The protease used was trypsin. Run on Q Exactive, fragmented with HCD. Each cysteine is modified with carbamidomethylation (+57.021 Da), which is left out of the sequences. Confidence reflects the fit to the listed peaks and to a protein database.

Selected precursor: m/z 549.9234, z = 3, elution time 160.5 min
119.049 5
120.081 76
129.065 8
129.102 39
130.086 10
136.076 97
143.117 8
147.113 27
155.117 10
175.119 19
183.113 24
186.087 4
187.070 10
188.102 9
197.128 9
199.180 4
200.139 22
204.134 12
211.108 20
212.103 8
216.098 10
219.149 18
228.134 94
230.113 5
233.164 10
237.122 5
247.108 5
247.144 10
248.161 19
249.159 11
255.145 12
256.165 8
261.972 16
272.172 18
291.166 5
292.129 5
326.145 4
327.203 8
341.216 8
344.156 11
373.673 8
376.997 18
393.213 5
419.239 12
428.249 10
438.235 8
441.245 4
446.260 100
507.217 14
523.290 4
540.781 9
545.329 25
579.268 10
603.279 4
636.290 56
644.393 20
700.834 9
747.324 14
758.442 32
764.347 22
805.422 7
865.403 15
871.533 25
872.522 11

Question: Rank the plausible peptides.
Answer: NTQYIYTQGCFPR
Est. probability: 99%

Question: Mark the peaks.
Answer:
120.081: imm F
136.076: imm Y
175.119: y1
188.102: a2
216.098: b2
255.145: y2-NH3
272.172: y2
326.145: b3-H2O
344.156: b3
419.239: y3
507.217: b4
579.268: y4
603.279: b5-NH3
636.290: y5
747.324: y6-NH3
764.347: y6
865.403: y7
Likely co-fragmented peptide: LNLNVVPTTK [z=2] - y1 147.113, b2 228.134, y2 248.161, b3 341.216, y4 446.260, y5 545.329, y6 644.393, y7 758.442